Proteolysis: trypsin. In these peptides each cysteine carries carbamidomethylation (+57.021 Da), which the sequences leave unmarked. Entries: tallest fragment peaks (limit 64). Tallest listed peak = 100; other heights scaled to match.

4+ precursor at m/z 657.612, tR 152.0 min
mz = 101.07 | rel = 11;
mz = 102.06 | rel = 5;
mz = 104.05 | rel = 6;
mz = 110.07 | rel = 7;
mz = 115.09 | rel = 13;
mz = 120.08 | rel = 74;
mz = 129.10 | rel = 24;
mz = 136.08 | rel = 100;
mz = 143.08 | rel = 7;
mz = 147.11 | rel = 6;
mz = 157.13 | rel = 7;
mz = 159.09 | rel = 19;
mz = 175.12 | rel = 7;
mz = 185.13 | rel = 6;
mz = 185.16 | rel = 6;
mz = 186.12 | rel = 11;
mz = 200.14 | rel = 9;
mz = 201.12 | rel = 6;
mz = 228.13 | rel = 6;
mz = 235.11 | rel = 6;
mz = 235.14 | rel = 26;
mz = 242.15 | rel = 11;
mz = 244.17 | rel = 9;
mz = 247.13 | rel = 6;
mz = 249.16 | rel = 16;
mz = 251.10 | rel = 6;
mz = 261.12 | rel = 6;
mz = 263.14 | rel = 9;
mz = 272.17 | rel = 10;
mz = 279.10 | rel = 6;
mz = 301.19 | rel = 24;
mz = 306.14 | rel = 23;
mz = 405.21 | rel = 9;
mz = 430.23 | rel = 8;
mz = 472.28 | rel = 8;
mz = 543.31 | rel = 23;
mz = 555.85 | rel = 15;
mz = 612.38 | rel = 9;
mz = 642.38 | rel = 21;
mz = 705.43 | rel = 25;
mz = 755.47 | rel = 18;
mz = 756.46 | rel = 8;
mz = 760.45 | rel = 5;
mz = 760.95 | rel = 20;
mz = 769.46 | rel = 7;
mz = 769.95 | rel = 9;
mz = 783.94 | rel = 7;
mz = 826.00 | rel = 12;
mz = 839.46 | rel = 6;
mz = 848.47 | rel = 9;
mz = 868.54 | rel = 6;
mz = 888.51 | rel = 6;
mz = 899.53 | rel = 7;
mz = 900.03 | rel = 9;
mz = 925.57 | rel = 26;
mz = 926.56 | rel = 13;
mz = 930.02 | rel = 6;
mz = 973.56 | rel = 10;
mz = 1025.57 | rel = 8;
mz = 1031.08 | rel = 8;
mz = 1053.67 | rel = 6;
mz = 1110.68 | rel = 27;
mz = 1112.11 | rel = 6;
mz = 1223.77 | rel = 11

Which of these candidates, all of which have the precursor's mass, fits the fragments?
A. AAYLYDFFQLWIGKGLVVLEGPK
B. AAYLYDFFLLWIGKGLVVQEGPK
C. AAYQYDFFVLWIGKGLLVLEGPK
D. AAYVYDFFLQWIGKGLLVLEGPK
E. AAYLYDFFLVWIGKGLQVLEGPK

D, AAYVYDFFLQWIGKGLLVLEGPK. In terms of matched b and y ions, the counts are 8 for A, 6 for B, 17 for C, 22 for D and 8 for E.

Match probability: 0.99
Annotation: 136.08 Imm-Y; 120.08 Imm-F; 1110.68 y11; 925.57 y9; 235.14 internal YV-CO; 705.43 y13^2; 301.19 y3; 129.10 y1-H2O; 306.14 b3; 543.31 y5; 642.38 y6; 760.95 y14-NH3^2; 159.09 Imm-W; 755.47 y7; 555.85 y11^2; 115.09 a2; 826.00 y15^2; 186.12 internal GK; 242.15 internal LQ; 1223.77 y12; 101.07 Imm-Q; 244.17 y2; 263.14 internal YV; 405.21 b4; 769.95 y14^2+i; 900.03 y16^2+i; 612.38 y12^2; 430.23 y4; 143.08 b2; 899.53 y16^2; 769.46 y14^2; 235.11 internal AY; 1112.11 y19^2; 147.11 y1; 279.10 internal YD; 868.54 y8; 251.10 internal YD-CO; 1053.67 y10; 760.45 y14-H2O^2; 102.06 Imm-E